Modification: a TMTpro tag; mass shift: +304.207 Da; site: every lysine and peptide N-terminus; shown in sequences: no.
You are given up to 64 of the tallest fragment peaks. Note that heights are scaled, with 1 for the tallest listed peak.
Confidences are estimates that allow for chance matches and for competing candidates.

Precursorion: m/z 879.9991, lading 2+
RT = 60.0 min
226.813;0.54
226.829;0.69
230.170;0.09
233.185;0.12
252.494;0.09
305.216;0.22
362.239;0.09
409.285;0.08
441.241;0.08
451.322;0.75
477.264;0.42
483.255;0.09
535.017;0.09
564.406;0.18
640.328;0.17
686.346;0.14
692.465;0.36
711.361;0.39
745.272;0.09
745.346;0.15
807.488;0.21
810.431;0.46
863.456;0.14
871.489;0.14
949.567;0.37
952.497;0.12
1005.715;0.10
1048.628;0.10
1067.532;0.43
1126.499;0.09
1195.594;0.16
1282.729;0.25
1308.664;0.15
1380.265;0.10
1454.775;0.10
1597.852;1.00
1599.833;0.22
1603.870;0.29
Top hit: GDYAVAADQLK - very high
Mods: only the fixed ones
Elemental formula: C66[13C]14H129N15[15N]4O24
Matched intensity: 55%
Protein's organism: Bdellovibrio bacteriovorus
Precursor neutral mass: 1757.984 Da
Fragment ions: 451.322: y1; 564.406: y2; 692.465: y3; 807.488: y4; 949.567: y6; 1048.628: y7; 1282.729: y9; 362.239: b1; 477.264: b2; 640.328: b3; 711.361: b4; 810.431: b5; 952.497: b7; 1067.532: b8; 1195.594: b9; 1308.664: b10; 863.456: b6-H2O; 871.489: precursor-NH3 2+; 305.216: whole tag

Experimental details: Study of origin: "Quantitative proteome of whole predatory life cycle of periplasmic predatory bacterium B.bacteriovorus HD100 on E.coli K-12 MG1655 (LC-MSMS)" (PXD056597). Organism(s): Bdellovibrio bacteriovorus HD100. Experimental condition: strain: HD100 and K-12 MG1655; material: cell pellet; genotype: wild type; medium: Ca/HEPES buffer. Digestion enzyme: trypsin. Which instrument? Orbitrap Fusion Lumos.